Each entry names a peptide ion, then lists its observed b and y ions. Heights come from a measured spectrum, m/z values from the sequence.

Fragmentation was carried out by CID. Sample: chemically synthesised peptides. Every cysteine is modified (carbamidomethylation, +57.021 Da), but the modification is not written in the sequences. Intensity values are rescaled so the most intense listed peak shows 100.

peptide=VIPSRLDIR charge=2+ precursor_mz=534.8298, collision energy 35
m/z 175.119 (6) y1
m/z 213.160 (1) b2
m/z 277.176 (1) b5^2+
m/z 288.203 (88) y2
m/z 310.213 (1) b3
m/z 380.227 (1) y6^2+
m/z 391.232 (1) b7^2+
m/z 397.245 (1) b4
m/z 403.230 (1) y3
m/z 428.754 (6) y7^2+
m/z 485.296 (1) y8^2+
m/z 516.314 (3) y4
m/z 553.346 (1) b5
m/z 666.430 (1) b6
m/z 672.415 (1) y5
m/z 759.447 (1) y6
m/z 781.457 (100) b7
m/z 856.500 (2) y7
m/z 894.541 (2) b8
m/z 969.584 (1) y8

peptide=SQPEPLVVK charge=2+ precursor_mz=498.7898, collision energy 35
m/z 147.113 (1) y1
m/z 216.098 (34) b2
m/z 246.181 (1) y2
m/z 278.197 (1) y5^2+
m/z 345.250 (1) y3
m/z 391.245 (20) y7^2+
m/z 442.193 (2) b4
m/z 455.274 (1) y8^2+
m/z 458.334 (1) y4
m/z 539.246 (1) b5
m/z 555.386 (1) y5
m/z 652.330 (1) b6
m/z 684.429 (1) y6
m/z 751.398 (1) b7
m/z 781.482 (100) y7
m/z 850.467 (1) b8

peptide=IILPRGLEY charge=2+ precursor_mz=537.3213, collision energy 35
m/z 182.081 (5) y1
m/z 227.175 (41) b2
m/z 311.124 (1) y2
m/z 325.721 (1) b6^2+
m/z 340.259 (19) b3
m/z 367.695 (1) y6^2+
m/z 382.263 (1) b7^2+
m/z 424.208 (29) y3
m/z 424.237 (29) y7^2+
m/z 437.312 (1) b4
m/z 446.784 (9) b8^2+
m/z 480.779 (2) y8^2+
m/z 481.229 (2) y4
m/z 593.413 (1) b5
m/z 637.330 (1) y5
m/z 650.435 (1) b6
m/z 734.383 (80) y6
m/z 763.519 (6) b7
m/z 847.467 (100) y7
m/z 892.561 (18) b8
m/z 960.551 (2) y8

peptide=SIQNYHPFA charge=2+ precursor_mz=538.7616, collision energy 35
m/z 201.123 (21) b2
m/z 236.121 (1) y4^2+
m/z 237.123 (1) y2
m/z 329.182 (10) b3
m/z 334.176 (18) y3
m/z 372.177 (1) b6^2+
m/z 420.704 (1) b7^2+
m/z 438.704 (100) y7^2+
m/z 443.225 (6) b4
m/z 471.235 (21) y4
m/z 494.238 (31) b8^2+
m/z 495.246 (4) y8^2+
m/z 606.288 (11) b5
m/z 634.298 (13) y5
m/z 743.347 (15) b6
m/z 748.341 (40) y6
m/z 840.400 (1) b7
m/z 876.400 (75) y7
m/z 987.468 (1) b8
m/z 989.484 (1) y8

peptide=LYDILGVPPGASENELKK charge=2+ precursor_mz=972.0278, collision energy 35
m/z 277.155 (1) b2
m/z 388.292 (1) y3
m/z 392.182 (3) b3
m/z 488.259 (1) y9^2+
m/z 505.266 (2) b4
m/z 517.334 (1) y4
m/z 585.312 (3) y11^2+
m/z 618.350 (2) b5
m/z 631.377 (2) y5
m/z 634.846 (1) y12^2+
m/z 663.357 (1) y13^2+
m/z 675.371 (4) b6
m/z 719.899 (1) y14^2+
m/z 760.420 (1) y6
m/z 774.440 (24) b7
m/z 776.441 (5) y15^2+
m/z 833.954 (1) y16^2+
m/z 847.452 (1) y7
m/z 871.492 (2) b8
m/z 915.486 (1) y17^2+
m/z 918.489 (2) y8
m/z 975.511 (2) y9
m/z 1025.567 (1) b10
m/z 1072.563 (3) y10
m/z 1096.604 (8) b11
m/z 1169.616 (100) y11
m/z 1183.636 (1) b12
m/z 1268.684 (6) y12
m/z 1312.678 (1) b13
m/z 1325.706 (9) y13
m/z 1426.721 (1) b14
m/z 1438.790 (2) y14
m/z 1551.874 (1) y15
m/z 1555.764 (1) b15
m/z 1666.901 (1) y16
m/z 1668.848 (1) b16
m/z 1796.943 (1) b17

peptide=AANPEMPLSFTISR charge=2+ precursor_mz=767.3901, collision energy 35
m/z 257.124 (4) b3
m/z 262.151 (2) y2
m/z 354.177 (1) b4
m/z 375.235 (2) y3
m/z 412.237 (1) y7^2+
m/z 460.764 (1) y8^2+
m/z 476.283 (6) y4
m/z 483.220 (5) b5
m/z 526.284 (3) y9^2+
m/z 590.805 (1) y10^2+
m/z 614.260 (32) b6
m/z 623.351 (6) y5
m/z 639.332 (100) y11^2+
m/z 696.353 (54) y12^2+
m/z 710.383 (7) y6
m/z 711.313 (3) b7
m/z 731.872 (2) y13^2+
m/z 823.467 (2) y7
m/z 824.397 (4) b8
m/z 911.429 (3) b9
m/z 920.520 (89) y8
m/z 1051.560 (16) y9
m/z 1058.498 (3) b10
m/z 1159.545 (2) b11
m/z 1180.603 (4) y10
m/z 1272.629 (2) b12
m/z 1277.656 (40) y11
m/z 1359.661 (1) b13
m/z 1391.699 (1) y12

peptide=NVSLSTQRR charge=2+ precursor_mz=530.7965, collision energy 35
m/z 175.119 (56) y1
m/z 214.119 (72) b2
m/z 280.667 (4) y4^2+
m/z 301.151 (22) b3
m/z 324.183 (8) y5^2+
m/z 331.220 (10) y2
m/z 414.235 (5) b4
m/z 424.241 (71) y7^2+
m/z 443.741 (16) b8^2+
m/z 459.279 (19) y3
m/z 473.775 (46) y8^2+
m/z 501.267 (29) b5
m/z 560.326 (14) y4
m/z 602.314 (7) b6
m/z 647.358 (31) y5
m/z 730.373 (3) b7
m/z 760.442 (12) y6
m/z 847.474 (37) y7
m/z 886.474 (100) b8
m/z 946.543 (2) y8

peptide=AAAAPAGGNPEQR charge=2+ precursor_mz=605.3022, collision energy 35
m/z 175.119 (1) y1
m/z 214.119 (9) b3
m/z 285.156 (18) b4
m/z 303.178 (1) y2
m/z 379.183 (1) y7^2+
m/z 382.208 (2) b5
m/z 414.702 (1) y8^2+
m/z 432.220 (1) y3
m/z 453.246 (6) b6
m/z 463.228 (100) y9^2+
m/z 498.746 (25) y10^2+
m/z 510.267 (6) b7
m/z 529.273 (11) y4
m/z 534.265 (7) y11^2+
m/z 567.289 (2) b8
m/z 569.784 (1) y12^2+
m/z 643.316 (3) y5
m/z 681.331 (5) b9
m/z 700.337 (9) y6
m/z 757.359 (13) y7
m/z 778.384 (1) b10
m/z 828.396 (5) y8
m/z 907.427 (1) b11
m/z 925.449 (90) y9
m/z 996.486 (2) y10
m/z 1035.485 (2) b12
m/z 1067.523 (1) y11
m/z 1138.560 (1) y12